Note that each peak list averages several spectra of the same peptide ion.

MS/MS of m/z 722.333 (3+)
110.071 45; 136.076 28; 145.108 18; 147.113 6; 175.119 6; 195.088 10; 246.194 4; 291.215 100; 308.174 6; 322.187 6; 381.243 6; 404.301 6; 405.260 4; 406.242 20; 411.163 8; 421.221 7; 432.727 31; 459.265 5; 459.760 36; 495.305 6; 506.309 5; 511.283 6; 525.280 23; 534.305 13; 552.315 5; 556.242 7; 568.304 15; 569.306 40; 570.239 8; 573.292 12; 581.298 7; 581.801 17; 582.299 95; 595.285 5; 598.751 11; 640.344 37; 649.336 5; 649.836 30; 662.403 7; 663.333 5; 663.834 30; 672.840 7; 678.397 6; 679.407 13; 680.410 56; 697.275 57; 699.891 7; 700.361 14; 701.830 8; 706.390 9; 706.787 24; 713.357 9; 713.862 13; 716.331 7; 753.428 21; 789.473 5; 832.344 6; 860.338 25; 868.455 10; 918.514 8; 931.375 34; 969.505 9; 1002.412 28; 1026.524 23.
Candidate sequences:
- [+144.1021]-YNC[+57.0215]DYAAHGTDLAYDK[+144.1021], 99%
Monoisotopic mass: 2163.9775 Da
Share of listed intensity explained: 60%
Cleavages seen: 13 of 15
Residues the ladder does not order: N2-D4
Annotation: 110.071 = H immonium; 136.076 = Y immonium; 145.108 = intact tag; 195.088 = internal-HG; 291.215 = y1; 308.174 = b1; 406.242 = y2; 411.163 = internal-HGTD; 569.306 = y3; 570.239 = b8++; 573.292 = y9-H2O++; 582.299 = y9++; 598.751 = b9++; 640.344 = y4; 697.275 = b4; 706.787 = b11++; 716.331 = p-H2O+++; 753.428 = y5; 832.344 = a5; 860.338 = b5; 868.455 = y6; 931.375 = b6; 969.505 = y7; 1002.412 = b7; 1026.524 = y8

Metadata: Species sampled: Plasmodium falciparum. Fragmentation type: HCD.